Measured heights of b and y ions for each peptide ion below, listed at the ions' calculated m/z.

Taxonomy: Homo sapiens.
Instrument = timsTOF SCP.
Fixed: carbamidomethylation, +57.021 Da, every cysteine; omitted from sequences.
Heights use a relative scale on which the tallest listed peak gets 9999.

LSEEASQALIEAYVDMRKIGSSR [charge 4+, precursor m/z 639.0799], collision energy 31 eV
467.766 9999 = y8++, 525.280 6323 = y9++, 574.814 6103 = y10++, 756.385 5883 = y13++, 656.346 5810 = y11++
904.988 5512 = y16++, 647.383 5146 = y6, 812.927 4780 = y14++, 816.373 4707 = b8, 691.864 4631 = y12++
530.246 4043 = b5, 330.166 3969 = b3, 262.151 3896 = y2, 617.278 3015 = b6, 406.204 2646 = y4
402.246 2500 = y7++, 929.457 2353 = b9, 519.289 2132 = y5, 1146.581 1985 = b21++, 745.336 1911 = b7
1074.554 1030 = b19++, 1049.552 735 = y9

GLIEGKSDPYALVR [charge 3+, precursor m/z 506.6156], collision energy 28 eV
718.425 9999 = y6, 274.187 9784 = y2, 458.309 9042 = y4, 553.304 8617 = y10++, 387.271 8510 = y3
524.793 8402 = y9++, 622.830 7763 = b12++, 674.367 7338 = y12++, 359.716 7021 = y6++, 920.484 6913 = y8
833.452 5849 = y7, 621.372 5424 = y5, 897.468 4892 = b9, 800.415 4575 = b8, 617.825 4467 = y11++
1105.600 3723 = y10

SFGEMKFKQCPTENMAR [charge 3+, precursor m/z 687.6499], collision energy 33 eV
691.321 9999 = y11++, 409.695 7914 = y7++, 617.787 7831 = y10++, 491.239 7748 = y4, 489.710 7333 = y8++
818.383 7167 = y7, 235.108 6332 = b2, 622.284 6166 = b10++, 721.334 5917 = b12++, 978.413 5917 = y8
885.410 5834 = y14++, 421.172 5331 = b4, 1234.567 5331 = y10, 553.740 5248 = y9++, 292.129 5000 = b3
542.268 4665 = b9++, 755.369 4499 = y12++, 827.376 4250 = b7, 680.307 3999 = b6, 620.282 3916 = y5
721.330 3667 = y6, 955.471 3584 = b8, 785.855 3415 = b13++, 377.197 3332 = y3, 1106.472 3332 = y9
820.889 3249 = y13++, 913.921 2666 = y15++, 908.397 2250 = b15++, 552.212 750 = b5

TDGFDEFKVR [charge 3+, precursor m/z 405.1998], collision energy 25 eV
549.351 9999 = y4, 793.420 8461 = y6, 402.282 7031 = y3, 217.082 6923 = b2, 470.748 6923 = y7++
499.259 4834 = y8++, 556.772 4724 = y9++, 397.214 4614 = y6++, 678.393 4504 = y5

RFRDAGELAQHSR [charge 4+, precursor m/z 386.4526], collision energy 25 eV
416.707 9999 = b7++, 508.767 2739 = b9++, 527.268 2607 = y4, 288.156 1881 = b4++, 572.797 1782 = b10++
473.249 1749 = b8++, 262.151 1650 = y2, 598.306 1650 = y5, 399.210 1551 = y3, 542.263 1485 = y10++
711.390 1286 = y6, 304.177 1221 = b2, 832.406 693 = b7, 352.185 330 = b6++

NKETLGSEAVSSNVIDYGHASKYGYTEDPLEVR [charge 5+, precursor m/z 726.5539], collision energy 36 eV
613.367 9999 = y5, 430.211 7177 = b8++, 372.188 6664 = b3, 516.314 5258 = y4, 237.121 5063 = b4++
243.145 5000 = b2, 911.442 4807 = y16++, 586.320 4231 = b5, 728.394 3654 = y6, 1001.479 3332 = b19++
1107.029 3332 = y19++, 602.296 3205 = b12++, 274.187 3142 = y2, 930.453 3142 = b9, 403.230 3076 = y3
671.320 3076 = y11++, 465.730 2949 = b9++, 473.235 2820 = b4, 857.436 2756 = y7, 1121.547 2756 = y9
730.373 2629 = b7, 643.341 2500 = b6, 859.416 2435 = b8, 814.402 2243 = y14++, 561.277 1987 = y9++
958.484 1474 = y8, 1178.569 1346 = y10

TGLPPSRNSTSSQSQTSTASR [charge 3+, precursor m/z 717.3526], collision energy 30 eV
622.315 9999 = y6, 939.949 5683 = y18++, 570.268 4682 = y11++, 375.691 4182 = y7++, 369.213 3908 = b4
419.207 3908 = y8++, 764.871 3864 = b15++, 506.265 3591 = b10++, 657.326 3545 = b13++, 593.297 3454 = b12++
526.752 3227 = y10++, 434.236 2727 = y4, 483.236 2546 = y9++, 521.268 2546 = y5, 909.435 2455 = b18++
750.374 2181 = y7, 549.781 2136 = b11++, 333.188 2091 = y3, 700.842 1999 = b14++, 1139.529 1864 = y11
272.160 1682 = b3, 837.406 1545 = y8, 965.465 1500 = y9, 823.442 1182 = b8, 799.380 954 = y15++
891.422 500 = y17++

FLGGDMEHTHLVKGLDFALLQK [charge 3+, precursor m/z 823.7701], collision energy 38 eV
261.160 9999 = b2, 619.785 8158 = b11++, 818.419 8046 = b15++, 791.969 7817 = y14++, 275.171 7240 = y2
388.255 6894 = y3, 563.243 6552 = b10++, 887.372 6552 = b8, 719.445 6435 = y6, 501.340 5864 = y4
733.366 4023 = b13++, 572.377 3794 = y5, 875.933 3794 = b16++, 490.230 3562 = b5, 834.472 1609 = y7
1041.527 1149 = b19++, 1004.578 1034 = y9

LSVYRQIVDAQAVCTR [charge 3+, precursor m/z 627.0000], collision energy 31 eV
606.303 9999 = y5, 535.266 9779 = y4, 637.349 7226 = b11++, 367.684 6352 = y6++, 430.753 6279 = b7++
790.404 5620 = y13++, 883.454 5400 = y15++, 436.197 4453 = y3, 537.801 4453 = b9++, 734.361 4453 = y6
747.415 4453 = b6, 959.567 4453 = b8, 276.167 4306 = y2, 920.425 3869 = y8, 619.356 3066 = b5
805.398 3066 = y7, 839.938 3066 = y14++, 374.211 1898 = b6++, 1019.494 1678 = y9, 860.499 657 = b7

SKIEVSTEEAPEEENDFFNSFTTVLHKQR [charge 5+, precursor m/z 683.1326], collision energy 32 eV
431.272 9999 = y3, 608.844 9340 = y10++, 441.269 7641 = y7++, 568.331 7450 = y4, 565.327 7265 = y9++
491.793 6132 = y8++, 881.532 6132 = y7, 780.484 5756 = y6, 502.251 4904 = b9++, 665.865 4904 = y11++
874.452 4812 = b8, 812.933 4528 = y13++, 586.296 4245 = b11++, 644.361 4245 = b6, 303.178 4150 = y2
557.329 4150 = b5, 458.261 4057 = b4, 1003.494 4057 = b9, 739.399 3867 = y12++, 681.415 3491 = y5
745.409 1981 = b7

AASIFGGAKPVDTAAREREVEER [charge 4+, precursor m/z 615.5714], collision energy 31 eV
304.162 9999 = y2, 217.106 6791 = y3++, 343.198 6718 = b4, 730.858 6567 = y12++, 673.345 5746 = y11++
828.919 4924 = y14++, 532.273 4401 = y4, 892.966 4401 = y15++, 661.315 4179 = y5, 985.506 3879 = y18++
433.204 3508 = y3, 817.416 3432 = y6, 490.266 3283 = b5, 821.931 3208 = b17++, 643.841 2910 = b14++
946.459 2536 = y7, 230.114 1940 = b3, 1059.040 1716 = y19++